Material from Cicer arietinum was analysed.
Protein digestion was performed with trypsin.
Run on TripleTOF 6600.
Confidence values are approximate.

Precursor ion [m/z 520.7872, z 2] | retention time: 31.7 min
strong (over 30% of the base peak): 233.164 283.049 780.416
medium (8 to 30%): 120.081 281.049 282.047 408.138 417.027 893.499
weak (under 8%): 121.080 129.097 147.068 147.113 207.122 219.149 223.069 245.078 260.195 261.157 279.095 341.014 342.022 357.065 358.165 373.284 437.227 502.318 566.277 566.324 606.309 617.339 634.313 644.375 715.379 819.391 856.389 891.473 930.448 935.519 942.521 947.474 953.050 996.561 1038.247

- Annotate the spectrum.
  147.113 y1 +K | 260.195 y2 +I | 373.284 y3 +L | 502.318 y4 +E | 617.339 y5 +D | 780.416 y6 +Y | 893.499 y7 +I | 261.157 b2 +FI | 233.164 a2 | 245.078 int(DE) | 279.095 int(YD) | 408.138 int(YDE) | 120.081 imm F

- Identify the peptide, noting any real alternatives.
  FIYDELIK
How sure: very strong, 99%
Other candidates: none

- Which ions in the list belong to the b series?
  b2.

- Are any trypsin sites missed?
  No site was missed.